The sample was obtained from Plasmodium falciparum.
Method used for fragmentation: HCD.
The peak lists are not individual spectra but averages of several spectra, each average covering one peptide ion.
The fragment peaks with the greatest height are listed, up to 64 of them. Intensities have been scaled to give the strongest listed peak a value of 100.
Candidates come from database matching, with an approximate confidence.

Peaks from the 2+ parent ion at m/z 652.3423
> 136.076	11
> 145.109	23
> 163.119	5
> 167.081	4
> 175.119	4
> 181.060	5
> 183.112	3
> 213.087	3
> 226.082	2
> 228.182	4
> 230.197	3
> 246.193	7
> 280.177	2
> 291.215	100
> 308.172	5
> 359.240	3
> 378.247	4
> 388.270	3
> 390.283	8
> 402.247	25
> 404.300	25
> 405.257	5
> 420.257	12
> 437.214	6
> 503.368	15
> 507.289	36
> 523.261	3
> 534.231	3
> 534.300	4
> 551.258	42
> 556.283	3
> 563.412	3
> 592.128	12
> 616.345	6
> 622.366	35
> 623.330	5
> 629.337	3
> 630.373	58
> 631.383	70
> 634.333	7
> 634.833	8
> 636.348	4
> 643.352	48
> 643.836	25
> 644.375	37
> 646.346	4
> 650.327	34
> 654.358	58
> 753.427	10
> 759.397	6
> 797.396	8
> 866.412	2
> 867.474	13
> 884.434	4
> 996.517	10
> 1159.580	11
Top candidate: [iTRAQ4plex]-YENVFSEK[iTRAQ4plex] [0.99]
Mods: an iTRAQ 4-plex tag on the N-terminus and an iTRAQ 4-plex tag on K8; Elemental formula: C54[13C]6H90N12[15N]2O18; Monoisotopic mass: 1302.6700 Da; Bond coverage: 7 of 7
Fragment annotation:
| m/z | ion |
|---|---|
| 136.076 | imm Y |
| 145.109 | whole tag |
| 280.177 | a1 |
| 291.215 | y1 |
| 308.172 | b1 |
| 402.247 | y2-H2O |
| 420.257 | y2 |
| 437.214 | b2 |
| 507.289 | y3 |
| 523.261 | a3 |
| 534.231 | b3-NH3 |
| 551.258 | b3 |
| 636.348 | y4-H2O |
| 643.836 | precursor-NH3++ |
| 650.327 | b4 |
| 654.358 | y4 |
| 753.427 | y5 |
| 797.396 | b5 |
| 866.412 | b6-H2O |
| 867.474 | y6 |
| 884.434 | b6 |
| 996.517 | y7 |